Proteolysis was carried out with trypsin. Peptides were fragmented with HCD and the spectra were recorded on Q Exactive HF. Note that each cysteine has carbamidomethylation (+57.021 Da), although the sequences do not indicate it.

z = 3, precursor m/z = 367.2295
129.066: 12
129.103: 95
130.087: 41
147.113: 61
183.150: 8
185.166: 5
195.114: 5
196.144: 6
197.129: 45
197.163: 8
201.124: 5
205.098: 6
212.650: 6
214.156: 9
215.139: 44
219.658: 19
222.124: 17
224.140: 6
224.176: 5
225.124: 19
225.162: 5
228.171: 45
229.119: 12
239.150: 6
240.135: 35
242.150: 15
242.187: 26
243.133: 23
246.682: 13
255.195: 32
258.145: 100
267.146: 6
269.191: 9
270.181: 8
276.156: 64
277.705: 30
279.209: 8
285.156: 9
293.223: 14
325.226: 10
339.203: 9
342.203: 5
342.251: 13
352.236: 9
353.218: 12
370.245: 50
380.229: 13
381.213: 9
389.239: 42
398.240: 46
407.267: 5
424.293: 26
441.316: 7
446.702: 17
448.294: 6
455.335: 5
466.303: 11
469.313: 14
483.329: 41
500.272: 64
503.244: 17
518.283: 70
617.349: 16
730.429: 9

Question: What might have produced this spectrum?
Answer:
  KVLQEILEK - fairly high
  KVLQIELEK - very low

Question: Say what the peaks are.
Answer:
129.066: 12 [unassigned]
129.103: 95 [y1-H2O]
130.087: 41 [y1-NH3]
147.113: 61 [y1]
183.150: 8 [unassigned]
185.166: 5 [unassigned]
195.114: 5 [unassigned]
196.144: 6 [unassigned]
197.129: 45 [unassigned]
197.163: 8 [unassigned]
201.124: 5 [unassigned]
205.098: 6 [unassigned]
212.650: 6 [unassigned]
214.156: 9 [unassigned]
215.139: 44 [unassigned]
219.658: 19 [unassigned]
222.124: 17 [unassigned]
224.140: 6 [unassigned]
224.176: 5 [unassigned]
225.124: 19 [unassigned]
225.162: 5 [unassigned]
228.171: 45 [b2]
229.119: 12 [unassigned]
239.150: 6 [unassigned]
240.135: 35 [unassigned]
242.150: 15 [unassigned]
242.187: 26 [unassigned]
243.133: 23 [unassigned]
246.682: 13 [unassigned]
255.195: 32 [unassigned]
258.145: 100 [y2-H2O]
267.146: 6 [unassigned]
269.191: 9 [unassigned]
270.181: 8 [unassigned]
276.156: 64 [y2]
277.705: 30 [unassigned]
279.209: 8 [unassigned]
285.156: 9 [unassigned]
293.223: 14 [unassigned]
325.226: 10 [unassigned]
339.203: 9 [unassigned]
342.203: 5 [unassigned]
342.251: 13 [unassigned]
352.236: 9 [unassigned]
353.218: 12 [unassigned]
370.245: 50 [unassigned]
380.229: 13 [unassigned]
381.213: 9 [unassigned]
389.239: 42 [y3]
398.240: 46 [unassigned]
407.267: 5 [unassigned]
424.293: 26 [unassigned]
441.316: 7 [a4]
446.702: 17 [unassigned]
448.294: 6 [unassigned]
455.335: 5 [unassigned]
466.303: 11 [unassigned]
469.313: 14 [b4]
483.329: 41 [unassigned]
500.272: 64 [unassigned]
503.244: 17 [unassigned]
518.283: 70 [unassigned]
617.349: 16 [unassigned]
730.429: 9 [unassigned]